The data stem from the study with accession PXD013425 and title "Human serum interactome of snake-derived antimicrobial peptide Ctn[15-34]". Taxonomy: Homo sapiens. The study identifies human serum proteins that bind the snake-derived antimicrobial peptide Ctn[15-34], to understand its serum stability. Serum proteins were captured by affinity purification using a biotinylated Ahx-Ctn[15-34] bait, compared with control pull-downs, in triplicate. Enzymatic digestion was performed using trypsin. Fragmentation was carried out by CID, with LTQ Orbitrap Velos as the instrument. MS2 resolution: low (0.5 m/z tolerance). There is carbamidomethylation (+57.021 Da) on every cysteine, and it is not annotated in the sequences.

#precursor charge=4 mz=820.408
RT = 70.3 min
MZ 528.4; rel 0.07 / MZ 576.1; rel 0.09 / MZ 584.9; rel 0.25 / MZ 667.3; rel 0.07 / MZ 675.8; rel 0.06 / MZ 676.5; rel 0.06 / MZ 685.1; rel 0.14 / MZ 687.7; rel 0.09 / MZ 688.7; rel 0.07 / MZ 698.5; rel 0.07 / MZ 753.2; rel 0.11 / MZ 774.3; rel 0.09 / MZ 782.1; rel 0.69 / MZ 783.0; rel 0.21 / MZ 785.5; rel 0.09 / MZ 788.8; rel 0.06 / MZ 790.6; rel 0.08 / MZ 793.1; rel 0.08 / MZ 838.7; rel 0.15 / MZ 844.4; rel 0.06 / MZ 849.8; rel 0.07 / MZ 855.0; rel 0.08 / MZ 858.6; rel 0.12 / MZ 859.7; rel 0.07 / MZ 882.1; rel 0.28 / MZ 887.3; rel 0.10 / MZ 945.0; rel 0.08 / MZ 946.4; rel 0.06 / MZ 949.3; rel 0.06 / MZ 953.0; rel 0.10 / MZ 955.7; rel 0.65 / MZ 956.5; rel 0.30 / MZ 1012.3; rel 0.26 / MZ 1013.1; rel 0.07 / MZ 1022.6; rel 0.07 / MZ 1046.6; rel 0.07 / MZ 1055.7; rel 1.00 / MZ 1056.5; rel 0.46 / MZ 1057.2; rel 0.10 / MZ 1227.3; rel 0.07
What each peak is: y8++ (528.4), y13++ (782.1), y14++ +L (838.7), y15++ +S (882.1), y16++ +F (955.7), y17++ +L (1012.3), y21++ (1227.3), y26+++ (1022.6), b6+ (698.5), b16++ (887.3), b17++ +M (953.0), y8+ or y18++ (1055.7)
Best hit: NVKENIQDN[+0.9840]ISLFSLGMGFDVDYDFLKR
ID confidence: 0.55
Alternatives: N[+0.9840]VKENIQDNISLFSLGMGFDVDYDFLKR (0.15); NVKEN[+0.9840]IQDNISLFSLGMGFDVDYDFLKR (0.10); NVKENIQ[+0.9840]DNISLFSLGMGFDVDYDFLKR (0.05)
From protein: Inter-alpha-trypsin inhibitor heavy chain H2 (ITIH2, P19823); Taxon: Homo sapiens